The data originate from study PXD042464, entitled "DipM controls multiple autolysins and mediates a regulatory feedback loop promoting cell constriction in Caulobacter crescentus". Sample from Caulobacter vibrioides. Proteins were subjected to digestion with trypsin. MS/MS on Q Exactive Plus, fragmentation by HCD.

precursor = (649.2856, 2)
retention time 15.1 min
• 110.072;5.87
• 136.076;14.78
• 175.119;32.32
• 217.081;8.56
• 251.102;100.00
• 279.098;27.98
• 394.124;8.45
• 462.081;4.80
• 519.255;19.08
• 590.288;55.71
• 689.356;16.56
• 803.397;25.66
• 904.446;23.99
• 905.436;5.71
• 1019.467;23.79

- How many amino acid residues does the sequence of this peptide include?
  11 amino acid residues.

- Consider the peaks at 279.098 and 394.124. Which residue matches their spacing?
  With a residue mass of 115.027, aspartate (D) matches the gap of 115.026.

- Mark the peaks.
  175.119 -> y1 +R; 519.255 -> y4 +TQD; 590.288 -> y5 +A; 689.356 -> y6 +V; 803.397 -> y7 +N; 904.446 -> y8 +T; 1019.467 -> y9 +D; 279.098 -> b2 +DY; 394.124 -> b3 +D; 251.102 -> a2; 217.081 -> int DT; 136.076 -> Y immonium

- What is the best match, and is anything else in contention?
  DYDTNVATQDR, 0.99

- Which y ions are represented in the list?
  y1, y4, y5, y6, y7, y8 and y9.